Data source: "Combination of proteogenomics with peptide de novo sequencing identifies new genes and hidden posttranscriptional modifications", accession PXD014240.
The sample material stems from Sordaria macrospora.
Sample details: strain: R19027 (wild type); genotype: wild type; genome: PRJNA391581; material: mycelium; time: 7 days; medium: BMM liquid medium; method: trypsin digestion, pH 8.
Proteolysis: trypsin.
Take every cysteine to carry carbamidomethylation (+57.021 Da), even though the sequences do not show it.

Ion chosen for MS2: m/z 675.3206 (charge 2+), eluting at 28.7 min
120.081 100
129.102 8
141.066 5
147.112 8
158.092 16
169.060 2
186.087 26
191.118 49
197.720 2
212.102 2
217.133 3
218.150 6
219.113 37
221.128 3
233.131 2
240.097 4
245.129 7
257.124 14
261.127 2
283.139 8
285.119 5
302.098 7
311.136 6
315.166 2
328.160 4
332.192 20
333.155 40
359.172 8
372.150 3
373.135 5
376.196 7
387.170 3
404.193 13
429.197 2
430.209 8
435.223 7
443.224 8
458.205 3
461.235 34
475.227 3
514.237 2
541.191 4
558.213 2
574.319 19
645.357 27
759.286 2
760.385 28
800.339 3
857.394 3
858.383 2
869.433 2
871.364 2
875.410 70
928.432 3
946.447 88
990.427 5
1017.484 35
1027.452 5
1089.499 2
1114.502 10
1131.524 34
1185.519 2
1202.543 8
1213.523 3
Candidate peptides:
* FANAADDAIENAK - firm, 99%
Modifications: none; Elemental formula: C57H88N16O22; Monoisotopic mass: 1348.6259 Da; Cleavages seen: 11 of 12; Source protein: Uncharacterized protein (SMACR_03550, A0A8S9A7Q0); Protein positions: 247-259; Taxon: Sordaria macrospora; Precursor neutral mass: 1348.627 Da
Interpreted peaks:
imm(F) 120.081
y1-18 129.102
y1 147.112
int AN-28 158.092
int AN 186.087
a2 191.118
y2 218.150
b2 219.113
int ANA 257.124
int ADD 302.098
y3-17 315.166
int ANAA 328.160
y3 332.192
b3 333.155
int NAAD 372.150
int AADD 373.135
a4 376.196
b4-17 387.170
b4 404.193
int DAIE 429.197
y4-18 443.224
b5-17 458.205
y4 461.235
b5 475.227
y5 574.319
y6 645.357
b8-17 759.286
y7 760.385
y8-18 857.394
y8-17 858.383
y8 875.410
y9-18 928.432
y9 946.447
y10 1017.484
y11-17 1114.502
y11 1131.524
b12-18 1185.519